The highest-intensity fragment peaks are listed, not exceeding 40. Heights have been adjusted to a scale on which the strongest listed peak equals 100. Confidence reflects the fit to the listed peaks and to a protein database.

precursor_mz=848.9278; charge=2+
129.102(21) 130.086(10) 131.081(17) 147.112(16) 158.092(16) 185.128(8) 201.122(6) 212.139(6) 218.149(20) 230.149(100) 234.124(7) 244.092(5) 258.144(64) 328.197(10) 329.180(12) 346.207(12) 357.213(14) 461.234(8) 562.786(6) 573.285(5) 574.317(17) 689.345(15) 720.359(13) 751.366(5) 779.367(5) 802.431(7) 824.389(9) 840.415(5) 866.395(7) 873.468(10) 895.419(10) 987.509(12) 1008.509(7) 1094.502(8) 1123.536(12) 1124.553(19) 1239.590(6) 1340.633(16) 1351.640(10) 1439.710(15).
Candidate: (cam)-TVVTDHNAIDLDQAK
Estimated confidence: uncertain
Other candidates: none in contention
Observed mass: 1695.841 Da
Ion assignments: y1-H2O 129.102 | y1-NH3 130.086 | a1 131.081 | y1 147.112 | AI internal 185.128 | y2-NH3 201.122 | y2 218.149 | a2 230.149 | DQ internal 244.092 | b2 258.144 | y3-H2O 328.197 | y3-NH3 329.180 | y3 346.207 | b3 357.213 | y4 461.234 | y10++ 562.786 | b5 573.285 | y5 574.317 | y6 689.345 | y13++ 720.359 | y7 802.431 | b7 824.389 | prec-NH3++ 840.415 | y8 873.468 | b8 895.419 | y9 987.509 | b9 1008.509 | b10 1123.536 | y11 1239.590 | y12 1340.633 | b12 1351.640 | y13 1439.710

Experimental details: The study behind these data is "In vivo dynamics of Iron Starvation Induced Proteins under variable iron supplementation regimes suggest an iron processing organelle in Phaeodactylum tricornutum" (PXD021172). This sample is of Phaeodactylum tricornutum origin. Sample conditions: material: cells. The digest was prepared with trypsin. Acquisition was done on Q Exactive Plus.